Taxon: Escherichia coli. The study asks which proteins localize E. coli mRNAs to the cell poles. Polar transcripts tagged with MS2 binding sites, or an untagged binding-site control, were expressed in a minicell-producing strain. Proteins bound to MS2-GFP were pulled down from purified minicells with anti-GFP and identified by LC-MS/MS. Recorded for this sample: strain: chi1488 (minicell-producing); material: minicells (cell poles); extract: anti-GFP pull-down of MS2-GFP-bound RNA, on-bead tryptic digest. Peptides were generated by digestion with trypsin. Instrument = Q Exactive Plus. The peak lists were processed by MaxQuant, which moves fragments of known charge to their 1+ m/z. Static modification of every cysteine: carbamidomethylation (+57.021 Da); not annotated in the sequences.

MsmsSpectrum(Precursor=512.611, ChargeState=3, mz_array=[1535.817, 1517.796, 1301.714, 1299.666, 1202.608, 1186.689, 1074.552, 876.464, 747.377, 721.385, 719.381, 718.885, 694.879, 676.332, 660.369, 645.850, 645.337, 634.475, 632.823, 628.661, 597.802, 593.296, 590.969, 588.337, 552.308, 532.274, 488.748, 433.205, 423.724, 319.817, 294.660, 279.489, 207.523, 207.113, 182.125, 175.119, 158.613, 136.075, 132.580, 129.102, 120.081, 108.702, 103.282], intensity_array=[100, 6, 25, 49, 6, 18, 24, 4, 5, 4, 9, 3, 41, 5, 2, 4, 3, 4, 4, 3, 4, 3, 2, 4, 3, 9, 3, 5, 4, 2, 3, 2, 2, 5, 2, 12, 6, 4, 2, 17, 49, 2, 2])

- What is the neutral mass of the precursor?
  Subtract 1.00728 from the m/z and multiply the result by 3: 1534.811 Da.

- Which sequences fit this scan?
  FSDVRTGLKVEER (very high)

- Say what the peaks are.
  120.081,immonium F
175.119,y1
207.113,a2
433.205,y3
532.274,y4
552.308,b10++
660.369,y5
694.879,y12++
876.464,b8
1186.689,y10
1301.714,y11
1535.817,parent

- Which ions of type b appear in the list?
  b8 and b10.

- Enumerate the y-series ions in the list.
  y1, y3, y4, y5, y10, y11 and y12.

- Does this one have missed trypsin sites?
  n = 2; after R5 and K9.

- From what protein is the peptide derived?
  Elongation factor P-like protein (yeiP, P0A6P0), residues 43 to 55.